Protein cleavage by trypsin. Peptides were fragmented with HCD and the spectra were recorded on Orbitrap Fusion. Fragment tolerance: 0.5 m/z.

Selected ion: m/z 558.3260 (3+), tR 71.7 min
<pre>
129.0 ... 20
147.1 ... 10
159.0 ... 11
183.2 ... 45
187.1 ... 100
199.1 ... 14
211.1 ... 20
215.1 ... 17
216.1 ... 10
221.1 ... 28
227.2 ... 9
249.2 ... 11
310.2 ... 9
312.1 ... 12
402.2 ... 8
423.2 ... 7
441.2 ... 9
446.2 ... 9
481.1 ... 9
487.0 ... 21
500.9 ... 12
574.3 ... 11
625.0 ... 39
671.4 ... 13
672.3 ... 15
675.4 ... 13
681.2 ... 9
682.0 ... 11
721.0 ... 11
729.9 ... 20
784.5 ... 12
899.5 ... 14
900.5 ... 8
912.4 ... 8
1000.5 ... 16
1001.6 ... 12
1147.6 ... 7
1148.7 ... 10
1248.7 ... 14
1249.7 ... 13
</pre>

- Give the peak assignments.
  y1 +K 147.1; y4 +PGT 402.2; y6 +IR 671.4; y7 +I 784.5; y8 +D 899.5; y9 +T 1000.5; y9^2 500.9; y10 +F 1147.6; y10^2 574.3; y11 +T 1248.7; y11^2 625.0; y12^2 +L 681.2; y13^2 +P 729.9; y13^3 487.0; b2 +TI 215.1; b3 +P 312.1; y8-H2O^2 441.2; y12-H2O^2 672.3; y13-H2O^2 721.0; a2 187.1; y8 13C 900.5; y9 13C 1001.6; y11 13C 1249.7

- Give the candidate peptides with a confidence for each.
  TIPLTFTDIIRPGTK, 0.99

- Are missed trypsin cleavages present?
  None.